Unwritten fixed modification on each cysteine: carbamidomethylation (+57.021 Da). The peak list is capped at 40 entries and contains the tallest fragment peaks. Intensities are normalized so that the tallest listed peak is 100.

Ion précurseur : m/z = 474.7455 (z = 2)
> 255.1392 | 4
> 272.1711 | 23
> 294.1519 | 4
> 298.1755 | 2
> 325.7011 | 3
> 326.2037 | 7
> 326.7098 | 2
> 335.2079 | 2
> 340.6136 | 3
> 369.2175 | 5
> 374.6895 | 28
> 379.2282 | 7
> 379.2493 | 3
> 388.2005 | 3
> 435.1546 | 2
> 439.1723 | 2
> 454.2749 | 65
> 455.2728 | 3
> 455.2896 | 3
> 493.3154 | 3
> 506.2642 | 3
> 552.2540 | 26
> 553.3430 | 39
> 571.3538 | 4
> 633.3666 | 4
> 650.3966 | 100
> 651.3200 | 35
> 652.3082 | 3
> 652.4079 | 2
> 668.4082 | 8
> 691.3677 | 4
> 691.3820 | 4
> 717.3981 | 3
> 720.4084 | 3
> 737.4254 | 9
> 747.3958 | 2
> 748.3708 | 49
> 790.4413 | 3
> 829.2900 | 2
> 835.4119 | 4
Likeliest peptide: LSPVIS(ph)PR
Match confidence: near certain
PTMs: phosphorylation on S6
Intensity explained: 83%
Cleavages seen: 6 of 7
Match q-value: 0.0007
Residues whose order the peaks leave open: P7-R8
Peak labels: 272.1711 is y2 | 298.1755 is b3 | 325.7011 is y6-H3PO4^2 | 369.2175 is y7-H3PO4^2 | 374.6895 is y6^2 | 379.2282 is b4-H2O | 439.1723 is y3 | 454.2749 is y4-H3PO4 | 552.2540 is y4 | 553.3430 is y5-H3PO4 | 650.3966 is y6-H3PO4 | 651.3200 is y5 | 737.4254 is y7-H3PO4 | 748.3708 is y6 | 835.4119 is y7

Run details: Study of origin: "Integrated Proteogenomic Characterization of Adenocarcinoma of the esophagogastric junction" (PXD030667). The sample material stems from Homo sapiens. Digestion enzyme: trypsin. MS instrument: autoflex.